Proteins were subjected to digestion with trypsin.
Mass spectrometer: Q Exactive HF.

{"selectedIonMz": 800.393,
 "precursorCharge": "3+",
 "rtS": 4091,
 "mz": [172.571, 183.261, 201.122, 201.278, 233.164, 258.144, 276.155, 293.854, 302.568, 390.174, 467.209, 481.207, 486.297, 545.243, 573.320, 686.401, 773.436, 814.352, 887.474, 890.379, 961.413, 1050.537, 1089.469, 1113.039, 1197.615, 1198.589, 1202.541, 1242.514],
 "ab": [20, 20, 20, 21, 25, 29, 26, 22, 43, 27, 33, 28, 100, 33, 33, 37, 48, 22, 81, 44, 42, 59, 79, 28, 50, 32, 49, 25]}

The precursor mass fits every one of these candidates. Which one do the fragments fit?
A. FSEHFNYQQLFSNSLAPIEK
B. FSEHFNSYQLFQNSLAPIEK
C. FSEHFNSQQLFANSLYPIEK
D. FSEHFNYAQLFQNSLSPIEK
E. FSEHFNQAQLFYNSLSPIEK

It's E: FSEHFNQAQLFYNSLSPIEK.

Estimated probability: 99%
Peak assignments: 276.155 -> y2 | 486.297 -> y4 | 573.320 -> y5 | 686.401 -> y6 | 773.436 -> y7 | 887.474 -> y8 | 1050.537 -> y9 | 1197.615 -> y10 | 890.379 -> b7 | 961.413 -> b8 | 481.207 -> b8^2 | 1089.469 -> b9 | 545.243 -> b9^2 | 1202.541 -> b10 | 258.144 -> y2-H2O | 201.122 -> SL internal | 390.174 -> FNQ internal